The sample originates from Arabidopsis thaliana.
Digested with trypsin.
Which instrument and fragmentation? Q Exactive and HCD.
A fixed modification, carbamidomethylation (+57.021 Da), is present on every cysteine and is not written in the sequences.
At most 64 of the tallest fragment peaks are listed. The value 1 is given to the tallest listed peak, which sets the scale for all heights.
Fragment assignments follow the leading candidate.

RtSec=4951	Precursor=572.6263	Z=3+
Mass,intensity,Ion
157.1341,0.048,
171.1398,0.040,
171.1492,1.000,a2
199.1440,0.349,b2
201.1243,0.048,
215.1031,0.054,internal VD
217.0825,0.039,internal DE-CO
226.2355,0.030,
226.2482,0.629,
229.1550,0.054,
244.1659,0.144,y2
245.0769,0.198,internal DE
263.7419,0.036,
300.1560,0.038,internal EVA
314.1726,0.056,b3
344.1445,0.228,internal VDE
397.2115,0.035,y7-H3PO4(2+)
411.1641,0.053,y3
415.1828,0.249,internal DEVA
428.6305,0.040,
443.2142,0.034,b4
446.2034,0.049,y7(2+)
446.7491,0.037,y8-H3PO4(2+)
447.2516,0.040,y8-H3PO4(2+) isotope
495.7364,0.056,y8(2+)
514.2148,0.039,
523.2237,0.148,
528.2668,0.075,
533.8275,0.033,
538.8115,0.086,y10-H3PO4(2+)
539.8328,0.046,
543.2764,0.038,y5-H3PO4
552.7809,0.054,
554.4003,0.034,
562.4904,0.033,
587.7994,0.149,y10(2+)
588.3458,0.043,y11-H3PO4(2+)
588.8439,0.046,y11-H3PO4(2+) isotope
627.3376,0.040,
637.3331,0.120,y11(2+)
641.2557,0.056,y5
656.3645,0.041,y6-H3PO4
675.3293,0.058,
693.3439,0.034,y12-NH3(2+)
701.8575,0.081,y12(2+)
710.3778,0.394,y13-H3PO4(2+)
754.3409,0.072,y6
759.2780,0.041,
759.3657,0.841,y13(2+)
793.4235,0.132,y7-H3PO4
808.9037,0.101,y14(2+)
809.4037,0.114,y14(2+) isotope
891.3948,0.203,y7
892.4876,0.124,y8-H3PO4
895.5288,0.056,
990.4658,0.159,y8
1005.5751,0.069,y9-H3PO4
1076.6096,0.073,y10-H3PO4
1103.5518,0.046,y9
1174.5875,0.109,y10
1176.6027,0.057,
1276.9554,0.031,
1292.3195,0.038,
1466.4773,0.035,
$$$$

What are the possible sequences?
VVDEVAIVHLTES(+79.97)PK (prob. 99%)

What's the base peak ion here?
Assignment for m/z 171.1492: a2, i.e. the first 2 residues (VV), charge 1+, minus CO.